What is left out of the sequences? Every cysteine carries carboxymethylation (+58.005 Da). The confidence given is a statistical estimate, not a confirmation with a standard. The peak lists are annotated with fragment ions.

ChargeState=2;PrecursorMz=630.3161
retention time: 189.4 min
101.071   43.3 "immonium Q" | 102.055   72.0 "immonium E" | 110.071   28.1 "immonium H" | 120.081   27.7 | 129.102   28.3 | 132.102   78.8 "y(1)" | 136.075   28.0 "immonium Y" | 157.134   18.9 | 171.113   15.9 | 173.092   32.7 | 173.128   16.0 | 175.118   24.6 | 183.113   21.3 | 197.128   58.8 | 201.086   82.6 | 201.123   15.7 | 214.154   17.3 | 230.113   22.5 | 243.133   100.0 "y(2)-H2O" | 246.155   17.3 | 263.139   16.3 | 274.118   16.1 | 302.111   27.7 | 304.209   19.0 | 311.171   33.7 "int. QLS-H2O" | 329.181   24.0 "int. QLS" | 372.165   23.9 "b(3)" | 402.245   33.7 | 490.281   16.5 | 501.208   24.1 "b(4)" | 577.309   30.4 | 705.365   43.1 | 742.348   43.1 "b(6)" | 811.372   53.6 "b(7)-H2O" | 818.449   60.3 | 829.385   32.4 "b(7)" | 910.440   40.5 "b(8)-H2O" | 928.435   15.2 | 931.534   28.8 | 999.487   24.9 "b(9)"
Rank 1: AYHEQLSVAEI
Confidence: secure, 99%
Other candidates: n/a
Chemical formula: C56H86N14O19; Precursor mass error: -1.4 ppm; Bond coverage: 6 of 10; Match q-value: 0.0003

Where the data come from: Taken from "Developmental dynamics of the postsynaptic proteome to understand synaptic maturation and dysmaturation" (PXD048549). Species in the dataset: Callithrix jacchus and Mus musculus. Sample conditions: health: normal; time: adult; extract: postsynaptic density fraction. Peptides were produced with trypsin as the protease. The instrument in this experiment was Q Exactive HF-X; ions were fragmented by HCD.